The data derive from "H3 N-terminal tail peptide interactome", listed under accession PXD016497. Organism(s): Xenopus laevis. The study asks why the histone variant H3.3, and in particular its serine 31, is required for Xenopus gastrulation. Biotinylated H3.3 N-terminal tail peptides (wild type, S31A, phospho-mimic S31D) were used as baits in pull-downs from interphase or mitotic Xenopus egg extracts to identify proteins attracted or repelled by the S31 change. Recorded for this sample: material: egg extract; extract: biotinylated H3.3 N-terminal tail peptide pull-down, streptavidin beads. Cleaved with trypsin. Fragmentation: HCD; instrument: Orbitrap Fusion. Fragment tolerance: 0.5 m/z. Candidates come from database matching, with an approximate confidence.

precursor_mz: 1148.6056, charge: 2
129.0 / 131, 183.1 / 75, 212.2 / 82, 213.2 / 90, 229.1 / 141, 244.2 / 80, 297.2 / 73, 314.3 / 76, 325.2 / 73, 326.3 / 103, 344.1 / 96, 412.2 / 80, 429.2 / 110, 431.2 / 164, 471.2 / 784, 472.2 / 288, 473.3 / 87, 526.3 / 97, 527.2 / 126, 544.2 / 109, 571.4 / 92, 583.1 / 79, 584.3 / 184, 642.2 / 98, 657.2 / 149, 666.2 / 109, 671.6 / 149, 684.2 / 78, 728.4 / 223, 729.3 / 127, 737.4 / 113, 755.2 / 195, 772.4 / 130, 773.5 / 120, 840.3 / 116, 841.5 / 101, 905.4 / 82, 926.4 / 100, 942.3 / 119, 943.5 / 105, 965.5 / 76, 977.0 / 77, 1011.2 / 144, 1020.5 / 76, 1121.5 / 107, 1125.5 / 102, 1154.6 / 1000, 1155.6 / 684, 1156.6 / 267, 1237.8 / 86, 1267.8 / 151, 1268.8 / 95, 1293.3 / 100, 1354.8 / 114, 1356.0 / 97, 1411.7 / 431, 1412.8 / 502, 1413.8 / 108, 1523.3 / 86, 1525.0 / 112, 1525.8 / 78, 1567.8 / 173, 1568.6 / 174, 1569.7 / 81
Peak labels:
m/z 471.2: y4
m/z 584.3: y5
m/z 671.6: y6
m/z 728.4: y7
m/z 1154.6: y11
m/z 1267.8: y12
m/z 1354.8: y13
m/z 1411.7: y14
m/z 1525.0: y15
m/z 229.1: b2
m/z 429.2: b4
m/z 657.2: b6
m/z 772.4: b7
m/z 129.0: y1-H2O
m/z 325.2: b3-NH3
m/z 526.3: b5-NH3
m/z 755.2: b7-NH3
m/z 1125.5: b11-NH3
m/z 314.3: a3
m/z 942.3: b9 or y9
m/z 472.2: y4 isotope
m/z 729.3: y7 isotope
m/z 1155.6: y11 isotope
m/z 1268.8: y12 isotope
m/z 1356.0: y13 isotope
m/z 1525.8: y15 isotope
Candidate: LDLSNNDIGSLPDTLGSLPNLK
How sure: 0.99
Other possibilities: none close
Formula: C99H166N26O36
Calculated monoisotopic mass: 2295.1958 Da
Mass error: +0.4 ppm
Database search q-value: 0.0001
From protein: Leucine-rich repeat-containing protein 40 (lrrc40, Q6GPJ5)
Protein's organism: Xenopus laevis